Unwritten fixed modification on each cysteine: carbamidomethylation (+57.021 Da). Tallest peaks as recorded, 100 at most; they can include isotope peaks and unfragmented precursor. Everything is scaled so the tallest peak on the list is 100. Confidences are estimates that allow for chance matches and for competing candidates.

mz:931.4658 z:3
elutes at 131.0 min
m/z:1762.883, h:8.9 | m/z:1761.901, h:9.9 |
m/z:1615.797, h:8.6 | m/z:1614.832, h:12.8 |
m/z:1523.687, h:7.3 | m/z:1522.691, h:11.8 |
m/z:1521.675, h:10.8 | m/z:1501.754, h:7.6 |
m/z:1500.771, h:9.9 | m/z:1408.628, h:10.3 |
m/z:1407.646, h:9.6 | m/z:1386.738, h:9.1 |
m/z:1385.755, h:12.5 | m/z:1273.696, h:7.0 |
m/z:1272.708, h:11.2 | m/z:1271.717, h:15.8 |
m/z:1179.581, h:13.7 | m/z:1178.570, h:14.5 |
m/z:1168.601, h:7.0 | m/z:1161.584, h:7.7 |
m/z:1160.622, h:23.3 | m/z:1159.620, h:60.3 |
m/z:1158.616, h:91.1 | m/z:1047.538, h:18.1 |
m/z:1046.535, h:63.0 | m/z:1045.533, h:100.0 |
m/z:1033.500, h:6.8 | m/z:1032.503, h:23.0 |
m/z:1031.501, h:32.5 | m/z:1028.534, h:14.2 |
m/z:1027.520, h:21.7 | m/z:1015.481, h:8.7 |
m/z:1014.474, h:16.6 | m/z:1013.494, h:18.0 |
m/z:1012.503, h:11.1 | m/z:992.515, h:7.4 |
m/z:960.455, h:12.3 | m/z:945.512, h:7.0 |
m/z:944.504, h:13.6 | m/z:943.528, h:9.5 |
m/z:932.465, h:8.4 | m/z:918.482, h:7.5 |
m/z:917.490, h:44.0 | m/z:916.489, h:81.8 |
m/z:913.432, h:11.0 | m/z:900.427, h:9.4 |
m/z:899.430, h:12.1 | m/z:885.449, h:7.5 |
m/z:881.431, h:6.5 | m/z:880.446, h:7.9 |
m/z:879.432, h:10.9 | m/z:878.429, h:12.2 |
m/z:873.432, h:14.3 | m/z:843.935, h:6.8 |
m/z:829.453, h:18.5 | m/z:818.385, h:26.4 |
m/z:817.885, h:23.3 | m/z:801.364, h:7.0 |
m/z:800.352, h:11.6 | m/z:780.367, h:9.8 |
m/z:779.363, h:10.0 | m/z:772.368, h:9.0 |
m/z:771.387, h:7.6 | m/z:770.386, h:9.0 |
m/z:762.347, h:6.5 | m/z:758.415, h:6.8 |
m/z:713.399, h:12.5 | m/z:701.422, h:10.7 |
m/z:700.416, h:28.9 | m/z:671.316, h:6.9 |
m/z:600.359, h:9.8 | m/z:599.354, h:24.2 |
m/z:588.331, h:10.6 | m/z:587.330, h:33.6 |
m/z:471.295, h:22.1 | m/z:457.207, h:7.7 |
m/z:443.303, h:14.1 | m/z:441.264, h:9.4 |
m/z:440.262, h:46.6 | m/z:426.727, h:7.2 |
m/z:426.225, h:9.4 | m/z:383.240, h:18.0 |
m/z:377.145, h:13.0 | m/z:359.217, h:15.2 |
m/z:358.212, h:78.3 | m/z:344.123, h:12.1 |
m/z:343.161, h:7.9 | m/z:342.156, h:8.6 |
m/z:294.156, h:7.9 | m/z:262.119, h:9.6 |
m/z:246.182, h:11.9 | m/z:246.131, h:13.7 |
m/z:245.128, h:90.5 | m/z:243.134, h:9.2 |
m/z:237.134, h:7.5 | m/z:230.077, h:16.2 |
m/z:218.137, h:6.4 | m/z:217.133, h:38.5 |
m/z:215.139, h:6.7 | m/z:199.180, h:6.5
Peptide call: PFIIQNCSAFNDNLLESELFGHVK
Confidence: 99%
Modifications: only the fixed ones | Chemical formula: C126H190N32O38S | Precursor mass error: +4.2 ppm | Precursor neutral mass: 2791.376 Da
Ions assigned: 1045.53 (y9); 1158.62 (y10); 245.13 (b2); 916.49 (y8); 358.21 (b3); 1046.54 (y9 isotope); 1159.62 (y10 isotope); 440.26 (y4); 917.49 (y8 isotope); 217.13 (a2); 587.33 (y5); 1031.50 (b9); 700.42 (y6); 599.35 (b5); 1160.62 (y10 2nd isotope); 1032.50 (b9 isotope); 471.30 (b4); 1027.52 (y9-H2O); 829.45 (y7); 1047.54 (y9 2nd isotope); 1013.49 (b9-H2O); 383.24 (y3); 1014.47 (b9-NH3); 230.08 (internal ND); 1271.72 (y11); 359.22 (b3 isotope); 1178.57 (b10); 873.43 (b7); 443.30 (a4); 246.13 (b2 isotope); 1179.58 (b10 isotope); 377.15 (internal FND); 1614.83 (y14); 1385.76 (y12); 713.40 (b6); 960.46 (b8); 344.12 (internal NDN); 246.18 (y2); 1522.69 (b13 isotope); 1521.68 (b13); 701.42 (y6 isotope); 588.33 (y5 isotope); 1500.77 (y13); 1761.90 (y15); 600.36 (b5 isotope); 1407.65 (b12); 262.12 (internal FN); 441.26 (y4 isotope); 243.13 (internal LE); 1015.48 (b9-NH3 isotope); 342.16 (internal FGH); 932.47 (a8); 343.16 (internal DNL); 294.16 (internal GHV); 457.21 (internal NDNL); 237.13 (internal HV); 1523.69 (b13 2nd isotope); 1033.50 (b9 2nd isotope); 215.14 (internal LE-CO); 881.43 (y15++); 218.14 (a2 isotope)

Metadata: The proteins were cleaved with trypsin. Frag. method: HCD.